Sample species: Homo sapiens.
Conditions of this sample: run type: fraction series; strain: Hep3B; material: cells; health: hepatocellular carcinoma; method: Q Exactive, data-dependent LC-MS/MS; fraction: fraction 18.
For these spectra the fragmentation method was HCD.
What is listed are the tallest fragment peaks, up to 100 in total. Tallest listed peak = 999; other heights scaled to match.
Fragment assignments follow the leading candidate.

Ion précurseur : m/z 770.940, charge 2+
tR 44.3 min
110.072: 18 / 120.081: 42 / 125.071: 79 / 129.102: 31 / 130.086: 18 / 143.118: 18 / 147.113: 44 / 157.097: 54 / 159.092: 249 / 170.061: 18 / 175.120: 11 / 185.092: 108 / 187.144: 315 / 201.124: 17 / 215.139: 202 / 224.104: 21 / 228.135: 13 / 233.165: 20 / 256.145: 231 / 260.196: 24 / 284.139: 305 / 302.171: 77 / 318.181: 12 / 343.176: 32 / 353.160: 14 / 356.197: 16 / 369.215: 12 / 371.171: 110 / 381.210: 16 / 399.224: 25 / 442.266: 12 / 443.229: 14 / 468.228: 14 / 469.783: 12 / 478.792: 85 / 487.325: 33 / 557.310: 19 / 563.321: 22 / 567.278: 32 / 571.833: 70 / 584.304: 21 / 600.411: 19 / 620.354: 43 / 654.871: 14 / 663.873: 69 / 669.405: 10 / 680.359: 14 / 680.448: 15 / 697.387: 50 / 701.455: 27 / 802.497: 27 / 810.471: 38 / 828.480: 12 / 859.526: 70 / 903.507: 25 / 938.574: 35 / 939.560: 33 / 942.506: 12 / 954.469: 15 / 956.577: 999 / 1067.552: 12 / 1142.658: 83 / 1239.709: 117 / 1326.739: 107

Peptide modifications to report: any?
The answer is no.

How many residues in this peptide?
Residue count: 14.

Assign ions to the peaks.
147.11 (y1+); 260.20 (y2+); 487.33 (y4+); 600.41 (y5+); 701.46 (y6+); 802.50 (y7+); 859.53 (y8+); 956.58 (y9+); 478.79 (y9++); 1142.66 (y10+); 571.83 (y10++); 1239.71 (y11+); 620.35 (y11++); 1326.74 (y12+); 663.87 (y12++); 215.14 (b2+); 302.17 (b3+); 399.22 (b4+); 129.10 (y1-H2O+); 130.09 (y1-NH3+); 938.57 (y9-H2O+); 469.78 (y9-H2O++); 563.32 (y10-NH3++); 654.87 (y12-H2O++); 381.21 (b4-H2O+); 187.14 (a2+); 157.10 (internal SP-CO); 185.09 (internal SP); 201.12 (internal IS); 228.14 (internal LN); 256.15 (internal PW-CO); 284.14 (internal PW); 353.16 (internal SPW-H2O); 371.17 (internal SPW); 442.27 (internal TLNL); 468.23 (internal SPWP); 584.30 (internal PGTTLN); 159.09 (imm(W))

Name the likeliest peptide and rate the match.
TISPWPGTTLNLLK
Confidence: high, 99%

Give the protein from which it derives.
Nitric oxide-associated protein 1 (NOA1, Q8NC60), residues 376 to 389.

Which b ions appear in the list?
b2, b3 and b4.